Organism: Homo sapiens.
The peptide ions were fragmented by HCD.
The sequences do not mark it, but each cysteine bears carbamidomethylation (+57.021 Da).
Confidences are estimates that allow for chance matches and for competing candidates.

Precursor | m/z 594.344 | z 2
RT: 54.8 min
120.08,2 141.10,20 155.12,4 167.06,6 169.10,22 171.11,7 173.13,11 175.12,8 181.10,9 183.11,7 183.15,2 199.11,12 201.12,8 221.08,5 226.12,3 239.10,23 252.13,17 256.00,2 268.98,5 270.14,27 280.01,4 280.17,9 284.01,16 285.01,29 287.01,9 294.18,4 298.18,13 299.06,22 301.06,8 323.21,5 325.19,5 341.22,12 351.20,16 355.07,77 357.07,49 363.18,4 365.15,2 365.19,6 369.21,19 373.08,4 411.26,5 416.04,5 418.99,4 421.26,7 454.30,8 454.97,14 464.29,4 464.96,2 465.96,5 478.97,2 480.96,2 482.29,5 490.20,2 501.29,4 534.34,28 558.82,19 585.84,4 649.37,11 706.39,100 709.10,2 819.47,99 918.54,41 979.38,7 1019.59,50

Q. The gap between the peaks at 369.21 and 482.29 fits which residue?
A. Observed difference: 113.08. Matching residue: leucine or isoleucine (L/I). Residue mass: 113.08.

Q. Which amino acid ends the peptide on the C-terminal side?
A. That is arginine (R).

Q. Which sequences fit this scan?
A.
- APTVLGDLFVR 0.99

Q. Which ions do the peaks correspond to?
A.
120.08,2[imm. F] 141.10,20[a2] 155.12,4[unknown] 167.06,6[unknown] 169.10,22[b2] 171.11,7[LG internal] 173.13,11[TV-CO internal] 175.12,8[y1] 181.10,9[PT-H2O internal] 183.11,7[TV-H2O internal] 183.15,2[unknown] 199.11,12[PT internal] 201.12,8[TV internal] 221.08,5[unknown] 226.12,3[unknown] 239.10,23[unknown] 252.13,17[b3-H2O] 256.00,2[unknown] 268.98,5[unknown] 270.14,27[b3] 280.01,4[unknown] 280.17,9[PTV-H2O internal] 284.01,16[unknown] 285.01,29[unknown] 287.01,9[unknown] 294.18,4[unknown] 298.18,13[PTV internal] 299.06,22[unknown] 301.06,8[unknown] 323.21,5[unknown] 325.19,5[y5²⁺] 341.22,12[a4] 351.20,16[b4-H2O] 355.07,77[unknown] 357.07,49[unknown] 363.18,4[unknown] 365.15,2[unknown] 365.19,6[unknown] 369.21,19[b4] 373.08,4[unknown] 411.26,5[PTVL internal] 416.04,5[unknown] 418.99,4[unknown] 421.26,7[y3] 454.30,8[a5] 454.97,14[unknown] 464.29,4[b5-H2O] 464.96,2[unknown] 465.96,5[unknown] 478.97,2[unknown] 480.96,2[unknown] 482.29,5[b5] 490.20,2[unknown] 501.29,4[y9-H2O²⁺] 534.34,28[y4] 558.82,19[y10²⁺] 585.84,4[unknown] 649.37,11[y5] 706.39,100[y6] 709.10,2[unknown] 819.47,99[y7] 918.54,41[y8] 979.38,7[unknown] 1019.59,50[y9]

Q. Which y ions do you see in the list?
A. y1, y3, y4, y5, y6, y7, y8, y9 and y10.